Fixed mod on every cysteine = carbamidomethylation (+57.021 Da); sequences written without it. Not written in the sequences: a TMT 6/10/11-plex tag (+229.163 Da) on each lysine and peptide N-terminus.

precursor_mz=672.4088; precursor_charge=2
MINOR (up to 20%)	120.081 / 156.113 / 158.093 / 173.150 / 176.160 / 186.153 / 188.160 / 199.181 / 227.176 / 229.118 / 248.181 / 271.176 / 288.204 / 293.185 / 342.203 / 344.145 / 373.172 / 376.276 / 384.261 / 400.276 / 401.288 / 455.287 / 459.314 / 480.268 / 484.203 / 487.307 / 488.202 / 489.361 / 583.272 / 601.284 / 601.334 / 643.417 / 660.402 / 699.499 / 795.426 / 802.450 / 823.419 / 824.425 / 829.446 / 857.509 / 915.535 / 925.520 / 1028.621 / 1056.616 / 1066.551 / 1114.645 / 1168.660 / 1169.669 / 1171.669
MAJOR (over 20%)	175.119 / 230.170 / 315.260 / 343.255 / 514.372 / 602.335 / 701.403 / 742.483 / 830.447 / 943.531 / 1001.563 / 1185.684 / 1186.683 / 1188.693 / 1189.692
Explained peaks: 175.119 y1 +R, 288.204 y2 +L, 401.288 y3 +L, 514.372 y4 +L, 643.417 y5 +E, 742.483 y6 +V, 857.509 y7 +D, 1001.563 y9 +GS, 343.255 b1 +I, 400.276 b2 +G, 487.307 b3 +S, 602.335 b4 +D, 701.403 b5 +V, 830.447 b6 +E, 943.531 b7 +L, 1056.616 b8 +L, 158.093 y1-NH3, 271.176 y2-NH3, 384.261 y3-NH3, 925.520 b7-H2O, 315.260 a1, 459.314 a3, 802.450 a6, 915.535 a7, 1028.621 a8, 199.181 int LL-CO, 227.176 int LL, 229.118 int VE, 342.203 int VEL, 344.145 int DVE, 455.287 int VELL, 230.170 intact tag
Match: IGSDVELLLR (very high, 99%)
Theoretical neutral mass: 1342.8023 Da | Mass error: +0.6 ppm | Source protein: Complex III assembly factor LYRM7 (LYRM7, Q5U5X0) | Protein positions: 58-67 | Observed mass: 1342.803 Da | Residues whose order the peaks leave open: none

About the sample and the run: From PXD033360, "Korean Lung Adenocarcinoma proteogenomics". The biological source of the sample is Homo sapiens. Recorded for this sample: material: lung tissue; clinical group: never-smoker lung adenocarcinoma without EGFR or ALK alteration; extract: tryptic peptides, high-pH reversed-phase fraction, global proteome; fraction: 21. Proteins were subjected to digestion with trypsin. Tandem mass spectra were obtained on Q Exactive by means of HCD fragmentation.